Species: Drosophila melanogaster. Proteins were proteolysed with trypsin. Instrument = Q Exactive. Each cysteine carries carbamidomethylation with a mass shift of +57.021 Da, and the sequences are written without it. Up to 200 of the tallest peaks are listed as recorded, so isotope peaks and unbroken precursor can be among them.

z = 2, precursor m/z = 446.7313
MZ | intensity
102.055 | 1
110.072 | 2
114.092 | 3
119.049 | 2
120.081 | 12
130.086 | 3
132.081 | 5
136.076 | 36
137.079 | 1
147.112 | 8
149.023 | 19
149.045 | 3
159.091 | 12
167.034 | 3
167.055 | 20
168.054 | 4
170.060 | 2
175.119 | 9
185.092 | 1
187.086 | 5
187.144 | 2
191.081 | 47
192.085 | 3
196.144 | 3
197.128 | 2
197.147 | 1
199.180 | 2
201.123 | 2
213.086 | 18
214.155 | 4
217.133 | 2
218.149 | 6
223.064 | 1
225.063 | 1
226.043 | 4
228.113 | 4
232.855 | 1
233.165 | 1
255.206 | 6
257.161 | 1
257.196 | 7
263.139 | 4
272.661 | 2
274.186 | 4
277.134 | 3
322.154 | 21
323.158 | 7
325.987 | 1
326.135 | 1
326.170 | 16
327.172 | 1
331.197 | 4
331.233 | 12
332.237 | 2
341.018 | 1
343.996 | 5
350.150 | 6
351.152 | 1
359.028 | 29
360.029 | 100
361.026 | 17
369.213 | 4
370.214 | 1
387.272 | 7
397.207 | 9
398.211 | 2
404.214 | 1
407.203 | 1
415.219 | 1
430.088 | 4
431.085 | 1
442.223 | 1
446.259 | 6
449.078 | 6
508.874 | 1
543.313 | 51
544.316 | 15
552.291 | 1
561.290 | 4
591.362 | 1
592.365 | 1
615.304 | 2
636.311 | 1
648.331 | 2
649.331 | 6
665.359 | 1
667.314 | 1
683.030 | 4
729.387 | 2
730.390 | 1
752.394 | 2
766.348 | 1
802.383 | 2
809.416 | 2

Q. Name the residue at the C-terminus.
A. Lysine, written K.

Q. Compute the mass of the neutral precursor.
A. The m/z less the proton mass (1.00728), all multiplied by 2, is 891.448 Da.

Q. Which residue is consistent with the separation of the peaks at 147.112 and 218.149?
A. Taking the difference yields 71.037, in agreement with alanine (A), residue mass 71.037.

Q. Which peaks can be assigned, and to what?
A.
y1 +K 147.112
y2 +A 218.149
y3 +L 331.233
y5 +PD 543.313
y6 +W 729.387
b2 +YW 350.150
y1-17 130.086
y2-17 201.123
a2 322.154
int PDL 326.170
int PDLA 397.207
imm. Y 136.076
imm. W 159.091
imm. Y+i 137.079
a2+i 323.158
int PDL+i 327.172
y3+i 332.237
b2+i 351.152
int PDLA+i 398.211
y5+i 544.316
y6+i 730.390

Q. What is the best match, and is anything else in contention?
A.
1) YWPDLAK, 95%

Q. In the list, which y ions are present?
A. y1, y2, y3, y5 and y6.

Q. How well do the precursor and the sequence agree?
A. m/z (calc) = 446.7318; error = -1.1 ppm.

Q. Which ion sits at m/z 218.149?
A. The m/z 218.149 peak is y2, meaning the last 2 residues (AK), charge 1+.

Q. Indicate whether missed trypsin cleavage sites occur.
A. Missed sites: 0.